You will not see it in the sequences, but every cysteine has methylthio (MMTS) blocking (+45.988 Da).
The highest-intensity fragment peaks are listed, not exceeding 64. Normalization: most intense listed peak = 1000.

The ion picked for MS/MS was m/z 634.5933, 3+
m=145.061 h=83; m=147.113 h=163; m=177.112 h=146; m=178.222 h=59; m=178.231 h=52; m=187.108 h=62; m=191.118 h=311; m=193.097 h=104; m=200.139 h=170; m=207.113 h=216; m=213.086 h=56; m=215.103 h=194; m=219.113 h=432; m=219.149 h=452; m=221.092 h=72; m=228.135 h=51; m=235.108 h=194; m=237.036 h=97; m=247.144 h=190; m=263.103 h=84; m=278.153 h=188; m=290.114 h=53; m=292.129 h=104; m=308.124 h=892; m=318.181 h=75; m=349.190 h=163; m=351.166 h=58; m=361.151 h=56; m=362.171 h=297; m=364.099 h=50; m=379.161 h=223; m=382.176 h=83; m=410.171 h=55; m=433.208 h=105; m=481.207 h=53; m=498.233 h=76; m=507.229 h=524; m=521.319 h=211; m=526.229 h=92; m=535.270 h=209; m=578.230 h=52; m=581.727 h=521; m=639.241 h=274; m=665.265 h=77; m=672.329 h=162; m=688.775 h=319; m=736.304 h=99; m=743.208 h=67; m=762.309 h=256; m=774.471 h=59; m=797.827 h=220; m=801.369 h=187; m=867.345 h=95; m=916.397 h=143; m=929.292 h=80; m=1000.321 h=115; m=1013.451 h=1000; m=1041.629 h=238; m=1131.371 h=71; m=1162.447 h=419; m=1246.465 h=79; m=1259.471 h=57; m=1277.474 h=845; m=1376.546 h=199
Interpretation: SGYAFVDCPDEHWAMK
Confidence: very strong
Calculated mass: 1900.7583 Da
Share of listed intensity explained: 85%
Bond coverage: 14 of 15
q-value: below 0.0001
Measured neutral mass: 1900.758 Da
Order not fixed by the main ion series: S1-G2
Annotated peaks: 147.113 [y1], 278.153 [y2], 349.190 [y3], 535.270 [y4], 672.329 [y5], 801.369 [y6], 916.397 [y7], 1013.451 [y8], 507.229 [y8++], 1162.447 [y9], 581.727 [y9++], 1277.474 [y10], 639.241 [y10++], 1376.546 [y11], 688.775 [y11++], 762.309 [y12++], 797.827 [y13++], 145.061 [b2], 308.124 [b3], 379.161 [b4], 526.229 [b5], 1259.471 [y10-H2O], 290.114 [b3-H2O], 361.151 [b4-H2O], 351.166 [a4], 498.233 [a5], 187.108 [int. VD-CO], 191.118 [int. AF-CO], 193.097 [int. GY-CO], 207.113 [int. YA-CO], 213.086 [int. PD], 215.103 [int. VD], 219.113 [int. AF], 219.149 [int. FV-CO], 221.092 [int. GY], 235.108 [int. YA], 247.144 [int. FV], 292.129 [int. GYA], 318.181 [int. AFV], 362.171 [int. FVD], 364.099 [int. VDC], 382.176 [int. YAF], 433.208 [int. AFVD], 665.265 [int. PDEHW], 736.304 [int. PDEHWA]

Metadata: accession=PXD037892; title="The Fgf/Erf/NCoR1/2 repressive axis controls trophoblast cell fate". Sample origin: Mus musculus. Sample conditions: strain: TSGFP trophoblast stem cell line; material: trophoblast stem cells; genotype: Tbl1x-3xFlag overexpression; treatment: PD0325901; dose: 3 µM; extract: anti-FLAG co-immunoprecipitation of nuclear extract, on-bead digest; method: Orbitrap Fusion Lumos. Protease for the digest: trypsin. Dissociation method: HCD.